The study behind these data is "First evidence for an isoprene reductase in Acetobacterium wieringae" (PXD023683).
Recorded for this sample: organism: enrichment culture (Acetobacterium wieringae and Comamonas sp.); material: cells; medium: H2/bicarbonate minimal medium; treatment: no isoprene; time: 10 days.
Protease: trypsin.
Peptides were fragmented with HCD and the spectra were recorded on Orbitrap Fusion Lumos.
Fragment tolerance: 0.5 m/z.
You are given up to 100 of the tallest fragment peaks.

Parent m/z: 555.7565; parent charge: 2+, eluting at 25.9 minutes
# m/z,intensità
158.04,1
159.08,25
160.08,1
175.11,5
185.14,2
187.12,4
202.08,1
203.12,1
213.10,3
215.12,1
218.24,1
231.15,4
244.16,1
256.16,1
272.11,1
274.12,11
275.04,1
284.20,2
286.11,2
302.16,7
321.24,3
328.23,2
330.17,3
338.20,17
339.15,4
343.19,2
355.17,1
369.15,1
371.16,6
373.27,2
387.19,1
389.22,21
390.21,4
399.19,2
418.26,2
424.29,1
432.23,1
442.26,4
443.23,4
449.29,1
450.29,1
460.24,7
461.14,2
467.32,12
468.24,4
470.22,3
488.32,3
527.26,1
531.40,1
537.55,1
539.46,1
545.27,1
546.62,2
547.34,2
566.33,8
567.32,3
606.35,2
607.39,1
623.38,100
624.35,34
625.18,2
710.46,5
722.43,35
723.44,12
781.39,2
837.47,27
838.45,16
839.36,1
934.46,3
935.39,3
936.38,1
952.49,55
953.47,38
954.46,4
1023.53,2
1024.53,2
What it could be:
#1 SADDVGVEYR (prob. 99%)
PTMs: none
Calculated mass: 1109.4989 Da
Precursor error: -0.4 ppm
Share of listed intensity explained: 83%
Backbone bonds with an ion: 9 of 9
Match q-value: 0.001
Termini: one end was not made by the enzyme
Order not shown by the fragments: none
Peak labels: 175.11 y1+ | 338.20 y2+ | 467.32 y3+ | 566.33 y4+ | 623.38 y5+ | 722.43 y6+ | 837.47 y7+ | 952.49 y8+ | 1023.53 y9+ | 159.08 b2+ | 274.12 b3+ | 389.22 b4+ | 488.32 b5+ | 321.24 y2-NH3+ | 606.35 y5-NH3+ | 934.46 y8-H2O+ | 935.39 y8-NH3+ | 371.16 b4-H2O+ | 470.22 b5-H2O+ | 460.24 a5+ | 390.21 b4+ 13C | 468.24 y3+ 13C | 567.32 y4+ 13C | 624.35 y5+ 13C | 723.44 y6+ 13C | 838.45 y7+ 13C | 953.47 y8+ 13C | 1024.53 y9+ 13C